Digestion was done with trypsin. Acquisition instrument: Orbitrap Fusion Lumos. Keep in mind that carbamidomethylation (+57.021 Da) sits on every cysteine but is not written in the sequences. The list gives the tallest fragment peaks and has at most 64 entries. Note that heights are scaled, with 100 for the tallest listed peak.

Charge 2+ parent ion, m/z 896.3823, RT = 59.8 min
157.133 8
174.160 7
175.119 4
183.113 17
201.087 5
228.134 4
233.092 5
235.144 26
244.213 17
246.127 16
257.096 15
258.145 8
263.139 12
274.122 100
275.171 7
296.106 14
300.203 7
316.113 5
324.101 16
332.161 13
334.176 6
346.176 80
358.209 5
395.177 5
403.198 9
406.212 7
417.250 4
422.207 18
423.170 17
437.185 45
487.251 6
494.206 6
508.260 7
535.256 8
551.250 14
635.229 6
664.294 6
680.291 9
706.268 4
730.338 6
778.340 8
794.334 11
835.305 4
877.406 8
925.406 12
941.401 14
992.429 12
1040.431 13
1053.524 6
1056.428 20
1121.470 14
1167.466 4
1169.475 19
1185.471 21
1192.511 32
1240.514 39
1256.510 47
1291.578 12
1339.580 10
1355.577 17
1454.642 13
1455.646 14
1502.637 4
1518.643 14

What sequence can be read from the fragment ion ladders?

Charge 2+ and m/z 896.3823 put the neutral mass of the precursor at 1790.750 Da.

y ladder (C-terminus first), start = water + proton (19.018):
y2 275.171: +256.153 = a gap, perhaps K + Q
y3 422.207: +147.036 = M(+15.99)
y4 551.250: +129.043 = E
y5 680.291: +129.041 = E
y6 794.334: +114.043 = N
y7 941.401: +147.067 = F
y8 1056.428: +115.027 = D
y9 1185.471: +129.043 = E
y10 1256.510: +71.039 = A
y11 1355.577: +99.067 = V
y12 1518.643: +163.066 = Y
MH+ minus the last y ion: 273.11 = a gap, perhaps C(+57.02) + L/I, or S + W

b ladder as read from the N-terminus, with a proton (1.007) as the base:
b2 274.122: +273.115 = a gap, perhaps C(+57.02) + L/I, or S + W
b3 437.185: +163.063 = Y

These steps get as far as <273.115>YVAEDFNEEM(ox)<256.153>, leaving the gaps open.

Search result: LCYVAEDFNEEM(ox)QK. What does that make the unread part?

273.115 = LC(cam) (calculated 273.115)
256.153 = QK (calculated 256.154)
Total: 1790.749 Da calculated, 1790.750 Da from the precursor.

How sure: 99%
Explained peaks:
  246.127 a2+
  258.145 y2-NH3+
  274.122 b2+
  275.171 y2+
  316.113 internal AED
  334.176 internal YVA
  358.209 y3-CH4SO+
  422.207 y3+
  423.170 internal CYV
  437.185 b3+
  487.251 y4-CH4SO+
  494.206 internal CYVA
  551.250 y4+
  680.291 y5+
  730.338 y6-CH4SO+
  794.334 y6+
  877.406 y7-CH4SO+
  941.401 y7+
  992.429 y8-CH4SO+
  1056.428 y8+
  1121.470 y9-CH4SO+
  1167.466 y9-H2O+
  1185.471 y9+
  1192.511 y10-CH4SO+
  1256.510 y10+
  1291.578 y11-CH4SO+
  1355.577 y11+
  1454.642 y12-CH4SO+
  1455.646 y12-CH4SO+ M+1
  1518.643 y12+